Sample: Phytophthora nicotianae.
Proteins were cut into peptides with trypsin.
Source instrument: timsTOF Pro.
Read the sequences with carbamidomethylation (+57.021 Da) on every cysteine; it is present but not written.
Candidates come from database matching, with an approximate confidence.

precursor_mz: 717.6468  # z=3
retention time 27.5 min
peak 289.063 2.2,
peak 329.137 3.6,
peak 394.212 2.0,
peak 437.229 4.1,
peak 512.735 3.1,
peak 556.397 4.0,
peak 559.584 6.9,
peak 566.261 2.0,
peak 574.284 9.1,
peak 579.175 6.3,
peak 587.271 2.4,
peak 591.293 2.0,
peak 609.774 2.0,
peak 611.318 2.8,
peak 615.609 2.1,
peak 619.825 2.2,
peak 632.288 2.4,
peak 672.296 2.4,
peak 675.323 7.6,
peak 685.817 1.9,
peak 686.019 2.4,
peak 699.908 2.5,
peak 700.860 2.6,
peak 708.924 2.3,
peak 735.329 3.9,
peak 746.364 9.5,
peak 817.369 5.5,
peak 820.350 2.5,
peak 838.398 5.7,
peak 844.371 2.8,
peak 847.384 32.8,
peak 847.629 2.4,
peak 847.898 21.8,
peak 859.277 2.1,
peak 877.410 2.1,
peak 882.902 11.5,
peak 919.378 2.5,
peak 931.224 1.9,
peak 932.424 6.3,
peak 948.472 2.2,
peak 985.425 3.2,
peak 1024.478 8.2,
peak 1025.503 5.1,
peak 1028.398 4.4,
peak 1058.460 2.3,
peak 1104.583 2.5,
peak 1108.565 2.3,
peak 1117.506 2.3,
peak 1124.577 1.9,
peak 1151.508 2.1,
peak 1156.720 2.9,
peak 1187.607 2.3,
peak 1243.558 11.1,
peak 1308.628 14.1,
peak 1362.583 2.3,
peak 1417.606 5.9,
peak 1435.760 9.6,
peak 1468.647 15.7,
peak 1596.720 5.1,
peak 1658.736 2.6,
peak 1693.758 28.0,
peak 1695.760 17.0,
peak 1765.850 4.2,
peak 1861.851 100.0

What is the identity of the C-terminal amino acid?
Arginine [R].

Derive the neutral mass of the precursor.
Taking the proton mass 1.00728 off the m/z and then multiplying by 3 gives 2149.919 Da.

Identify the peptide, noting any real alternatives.
  ECPAPQCGAGVFMATHFDR	very high, 99%

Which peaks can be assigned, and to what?
394.212 int. PAPQ
512.735 y8²⁺
574.284 y4
675.323 y5
746.364 y6
847.384 y15²⁺
877.410 y7
882.902 y16²⁺
1024.478 y8
1028.398 b10
1308.628 y12
1468.647 y13
1596.720 y14
1693.758 y15
1861.851 y17

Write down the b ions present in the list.
b10.

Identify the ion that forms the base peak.
The ion observed at m/z 1861.851 is y17. It represents the last 17 residues (PAPQCGAGVFMATHFDR), charge 1+.

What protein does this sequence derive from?
Ubiquitin-40S ribosomal protein S27a (L914_10173, W2IXD3), residues 120 to 138.